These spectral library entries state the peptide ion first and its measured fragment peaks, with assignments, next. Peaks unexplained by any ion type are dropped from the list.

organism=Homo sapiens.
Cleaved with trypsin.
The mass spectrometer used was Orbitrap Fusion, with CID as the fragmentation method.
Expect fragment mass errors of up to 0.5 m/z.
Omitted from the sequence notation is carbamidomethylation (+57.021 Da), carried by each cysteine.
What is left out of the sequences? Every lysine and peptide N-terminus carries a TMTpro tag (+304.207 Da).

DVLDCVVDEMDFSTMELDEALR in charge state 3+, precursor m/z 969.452
359.2   1989 y3
488.3   2932 y4
491.3   2105 a2
603.3   7900 y5
604.3   2427 y5 iso1
716.4   7779 y6
717.4   2412 y6 iso1
747.3   1739 b4
798.4   3747 b11^2
845.5   7410 y7
846.4   4159 y7 iso1
872.1   9999 b12^2
901.9   2144 y15^2
906.5   2550 b13-H2O^2
915.6   4425 b13^2
976.5   1842 y8
1006.5   3796 b6
1022.6   9824 b15-H2O^2
1077.6   5420 y9
1078.5   2200 y9 iso1
1096.0   2798 b16^2
1105.6   9122 b7
1106.7   4806 b7 iso1
1152.8   7077 b17^2
1164.5   8614 y10
1165.6   2471 y10 iso1
1310.4   7997 b20^2
1349.7   2607 b9
1350.7   2244 b9 iso1
1366.9   8402 b21^2
1426.7   2382 y12
1480.8   3390 b10
1742.9   3657 b12
1743.8   2389 b12 iso1
Match confidence: 99%

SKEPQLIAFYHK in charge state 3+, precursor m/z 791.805
451.3   3408 y1
588.5   6337 y2
589.8   5981 b5^2
646.4   5336 b6^2
703.1   9384 b7^2
711.0   2651 y9^2
738.6   9999 b8^2
751.3   2678 y3
812.0   8510 b9^2
893.7   6347 b10^2
898.5   2578 y4
953.6   1494 b3
954.5   954 b3 iso1
962.2   3557 b11^2
969.5   3989 y5
970.6   3105 y5 iso1
Match confidence: 99%